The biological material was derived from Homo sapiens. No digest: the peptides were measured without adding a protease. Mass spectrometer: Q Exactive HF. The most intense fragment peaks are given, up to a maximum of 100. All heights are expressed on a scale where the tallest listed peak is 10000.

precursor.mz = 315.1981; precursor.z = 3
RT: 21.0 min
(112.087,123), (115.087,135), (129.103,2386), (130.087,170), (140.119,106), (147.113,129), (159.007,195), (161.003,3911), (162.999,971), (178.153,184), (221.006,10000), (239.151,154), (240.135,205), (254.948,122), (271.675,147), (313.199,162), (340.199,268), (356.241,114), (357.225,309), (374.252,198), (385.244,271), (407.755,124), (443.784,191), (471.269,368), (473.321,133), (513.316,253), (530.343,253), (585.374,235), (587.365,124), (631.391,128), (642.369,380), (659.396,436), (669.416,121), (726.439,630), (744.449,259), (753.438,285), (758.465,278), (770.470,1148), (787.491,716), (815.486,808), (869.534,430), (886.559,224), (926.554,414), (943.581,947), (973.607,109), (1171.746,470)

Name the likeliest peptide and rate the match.
GVRTGVRAK (almost certain)

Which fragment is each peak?
ion	m/z
a2	129.10
y7-NH3	770.47
prec	943.58
y7	787.49
b7	726.44
y8-NH3	869.53
b5	471.27
y3-NH3	357.23
y7-H2O++	385.24
y5-NH3	513.32
y5	530.34
y8	886.56
y3	374.25
y8++	443.78
y1-NH3	130.09
b3	313.20
y4	473.32
y1	147.11
y6	631.39
imm R-NH3	112.09
y3-H2O	356.24

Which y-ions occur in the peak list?
y1, y3, y4, y5, y6, y7 and y8.

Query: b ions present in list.
b3, b5 and b7.

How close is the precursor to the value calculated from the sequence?
The theoretical m/z is 315.1980, which gives an error of +0.2 ppm.

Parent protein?
Microtubule cross-linking factor 2 (MTCL2, O94964), residues 90 to 98.